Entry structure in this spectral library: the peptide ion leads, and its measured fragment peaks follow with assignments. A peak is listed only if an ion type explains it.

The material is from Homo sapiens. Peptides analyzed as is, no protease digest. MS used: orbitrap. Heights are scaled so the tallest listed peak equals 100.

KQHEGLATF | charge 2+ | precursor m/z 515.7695
<pre>
74.06[28%] "T immonium"
84.04[3%] "E-H2O immonium"
84.08[31%] "K-NH3 immonium"
86.10[42%] "L/I immonium"
101.07[3%] "Q immonium"
102.06[3%] "E immonium"
110.07[12%] "H immonium"
120.08[52%] "F immonium"
143.12[3%] "int GL-CO"
145.10[8%] "int AT-CO"
166.09[75%] "y1+"
171.11[4%] "int GL"
173.09[16%] "int AT"
239.15[2%] "b2-H2O+"
240.13[3%] "b2-NH3+"
249.12[10%] "y2-H2O+"
266.12[4%] "int QH"
267.13[56%] "y2+"
290.65[2%] "b5++"
320.16[11%] "y3-H2O+"
338.68[4%] "b6-NH3++"
394.22[7%] "b3+"
437.21[9%] "int HEGL"
523.26[7%] "b4+"
580.28[8%] "b5+"
675.36[3%] "b6-H2O+"
676.35[6%] "b6-NH3+"
693.37[43%] "b6+"
746.39[6%] "b7-H2O+"
747.38[6%] "b7-NH3+"
764.40[100%] "b7+"
774.38[3%] "y7+"
837.45[5%] "a8+"
847.45[30%] "b8-H2O+"
865.45[37%] "b8+"
</pre>
Probability correct: 0.99

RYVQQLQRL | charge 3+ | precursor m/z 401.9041
<pre>
84.04[78%] "Q-NH3 immonium"
86.10[55%] "L/I immonium"
101.07[42%] "Q immonium"
112.09[7%] "R-NH3 immonium"
132.10[6%] "y1+"
136.08[40%] "Y immonium"
242.15[3%] "int QL"
271.18[3%] "y2-NH3+"
274.15[10%] "b4++"
285.17[3%] "int QR"
288.20[18%] "y2+"
292.18[21%] "a2+"
303.14[3%] "b2-NH3+"
320.17[65%] "b2+"
391.25[62%] "a3+"
398.25[6%] "y3-H2O+"
399.23[15%] "y3-NH3+"
416.26[100%] "y3+"
419.24[81%] "b3+"
519.31[11%] "a4+"
529.35[73%] "y4+"
547.30[62%] "b4+"
640.38[23%] "y5-NH3+"
647.36[14%] "a5+"
657.40[28%] "y5+"
658.33[8%] "b5-NH3+"
675.36[29%] "b5+"
768.43[6%] "y6-NH3+"
</pre>
Probability correct: 0.99